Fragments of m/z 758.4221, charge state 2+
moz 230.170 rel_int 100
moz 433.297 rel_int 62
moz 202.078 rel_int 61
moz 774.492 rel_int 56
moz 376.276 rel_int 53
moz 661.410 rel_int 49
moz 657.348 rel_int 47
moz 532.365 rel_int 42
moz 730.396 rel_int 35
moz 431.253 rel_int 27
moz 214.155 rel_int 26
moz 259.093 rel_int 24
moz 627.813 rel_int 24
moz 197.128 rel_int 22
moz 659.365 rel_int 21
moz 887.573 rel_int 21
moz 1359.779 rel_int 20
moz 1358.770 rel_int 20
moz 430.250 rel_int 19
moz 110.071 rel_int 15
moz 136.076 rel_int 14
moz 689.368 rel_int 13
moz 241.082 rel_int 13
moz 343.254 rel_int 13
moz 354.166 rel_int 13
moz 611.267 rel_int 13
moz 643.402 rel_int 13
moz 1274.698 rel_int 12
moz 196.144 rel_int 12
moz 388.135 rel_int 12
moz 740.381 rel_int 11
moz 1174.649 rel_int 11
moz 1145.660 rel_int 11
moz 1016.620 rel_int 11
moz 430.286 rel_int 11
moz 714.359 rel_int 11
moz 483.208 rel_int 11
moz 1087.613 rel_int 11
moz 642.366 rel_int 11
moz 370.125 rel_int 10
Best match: QIEEEIIEVGK[+229.1629] (0.90)
Mods: a TMT 6/10/11-plex tag on K11; Molecular formula: C64[13C]4H115N14[15N]O23; Calculated monoisotopic mass: 1514.8395 Da; Mass error: -6.5 ppm; Share of listed intensity explained: 56%; Bonds covered: 9 of 10; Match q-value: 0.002; Measured neutral mass: 1514.830 Da; Order not fixed by the main ion series: Q1-I2
Matched peaks: {"y1": 376.276, "y2": 433.297, "y3": 532.365, "y4": 661.410, "y5": 774.492, "y6": 887.573, "y7": 1016.620, "y8": 1145.660, "y9": 1274.698, "y4-H2O": 643.402, "b3-NH3": 354.166, "b4-NH3": 483.208, "b5-H2O": 611.267, "a2": 214.155, "int. EE-H2O": 241.082, "int. EE": 259.093, "int. EEE-H2O": 370.125, "int. EEE": 388.135, "intact tag": 230.170}

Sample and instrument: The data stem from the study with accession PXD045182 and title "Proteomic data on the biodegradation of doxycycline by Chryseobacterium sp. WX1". Species of origin: Chryseobacterium sp. P567. The sample: strain: WX1; material: cells; time: 24 h; medium: doxycycline degradation medium. Digestion enzyme: trypsin. Fragmentation was carried out by HCD, with Orbitrap Exploris 480 as the instrument.